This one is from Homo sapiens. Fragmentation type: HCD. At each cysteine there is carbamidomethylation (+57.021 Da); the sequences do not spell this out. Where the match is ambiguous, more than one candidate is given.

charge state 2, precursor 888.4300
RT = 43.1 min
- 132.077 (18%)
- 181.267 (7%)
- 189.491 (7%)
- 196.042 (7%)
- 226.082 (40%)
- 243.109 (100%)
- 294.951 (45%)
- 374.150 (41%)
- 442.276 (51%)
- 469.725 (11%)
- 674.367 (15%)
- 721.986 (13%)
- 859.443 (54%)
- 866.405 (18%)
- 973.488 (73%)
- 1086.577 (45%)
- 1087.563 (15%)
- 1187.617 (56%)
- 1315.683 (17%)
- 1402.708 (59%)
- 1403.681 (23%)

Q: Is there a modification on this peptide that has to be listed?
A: Modifications to report: none.

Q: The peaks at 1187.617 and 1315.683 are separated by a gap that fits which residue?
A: Observed 128.066, residue mass 128.059, matched to glutamine (Q).

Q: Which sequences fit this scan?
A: NQMSQTLNGQTMGPLR [very strong]

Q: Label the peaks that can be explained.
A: b2-NH3 (226.082) | b2 (243.109) | b3 (374.150) | y4 (442.276) | y6 (674.367) | y8 (859.443) | y9 (973.488) | y10 (1086.577) | y11 (1187.617) | y12 (1315.683) | y13 (1402.708)

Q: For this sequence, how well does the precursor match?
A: m/z calculated: 888.4300. Resulting error: 0.0 ppm.

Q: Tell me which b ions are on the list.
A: b2 and b3.

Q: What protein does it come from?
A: Mastermind-like protein 2 (MAML2, Q8IZL2), residues 1030 to 1045.

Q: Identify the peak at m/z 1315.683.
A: m/z: 1315.683 | Ion: y12 | Description: the last 12 residues (QTLNGQTMGPLR), charge 1+